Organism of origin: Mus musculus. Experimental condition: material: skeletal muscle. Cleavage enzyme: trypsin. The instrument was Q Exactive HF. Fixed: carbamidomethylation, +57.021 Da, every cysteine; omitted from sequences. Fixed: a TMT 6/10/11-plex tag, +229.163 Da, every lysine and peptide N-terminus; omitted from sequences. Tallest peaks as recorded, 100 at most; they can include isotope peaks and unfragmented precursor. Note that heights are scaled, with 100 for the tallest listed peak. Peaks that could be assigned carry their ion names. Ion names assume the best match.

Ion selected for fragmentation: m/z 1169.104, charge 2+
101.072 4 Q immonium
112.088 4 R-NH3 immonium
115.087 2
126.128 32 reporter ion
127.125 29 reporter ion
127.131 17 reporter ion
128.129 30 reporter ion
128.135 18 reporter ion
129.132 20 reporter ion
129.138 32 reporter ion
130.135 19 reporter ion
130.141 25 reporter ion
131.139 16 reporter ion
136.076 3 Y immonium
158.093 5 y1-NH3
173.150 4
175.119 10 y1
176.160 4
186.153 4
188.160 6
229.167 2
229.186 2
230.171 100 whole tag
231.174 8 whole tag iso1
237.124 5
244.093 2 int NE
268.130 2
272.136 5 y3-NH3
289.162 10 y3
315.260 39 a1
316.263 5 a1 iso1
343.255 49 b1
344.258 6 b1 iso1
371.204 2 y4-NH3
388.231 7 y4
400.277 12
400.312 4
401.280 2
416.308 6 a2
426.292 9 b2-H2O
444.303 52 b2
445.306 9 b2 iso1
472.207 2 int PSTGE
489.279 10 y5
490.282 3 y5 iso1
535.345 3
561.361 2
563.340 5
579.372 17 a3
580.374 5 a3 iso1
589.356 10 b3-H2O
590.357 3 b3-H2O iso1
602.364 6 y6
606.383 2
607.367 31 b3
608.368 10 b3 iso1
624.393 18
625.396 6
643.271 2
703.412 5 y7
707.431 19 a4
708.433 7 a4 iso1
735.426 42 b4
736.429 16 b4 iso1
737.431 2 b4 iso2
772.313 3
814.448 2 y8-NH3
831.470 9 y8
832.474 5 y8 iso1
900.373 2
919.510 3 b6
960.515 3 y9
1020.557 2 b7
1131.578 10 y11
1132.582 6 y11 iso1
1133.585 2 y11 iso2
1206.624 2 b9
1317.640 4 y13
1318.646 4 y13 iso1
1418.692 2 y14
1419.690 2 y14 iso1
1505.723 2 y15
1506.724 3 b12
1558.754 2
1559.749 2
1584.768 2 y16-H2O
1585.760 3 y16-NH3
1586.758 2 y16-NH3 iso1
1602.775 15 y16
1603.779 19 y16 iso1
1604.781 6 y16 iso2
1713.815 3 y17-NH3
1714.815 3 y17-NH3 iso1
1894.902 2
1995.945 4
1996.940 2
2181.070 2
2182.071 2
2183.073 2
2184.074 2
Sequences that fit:
1. ITYQPSTGEGNEQTITVGGR (0.99)
Molecular formula: C96[13C]4H162N27[15N]O36
Calculated mass: 2336.1811 Da
Matched intensity: 88%
Bond coverage: 16 of 19
Taxon: Mus musculus
Precursor neutral mass: 2336.193 Da
Order not fixed by the main ion series: G8-E9, G10-N11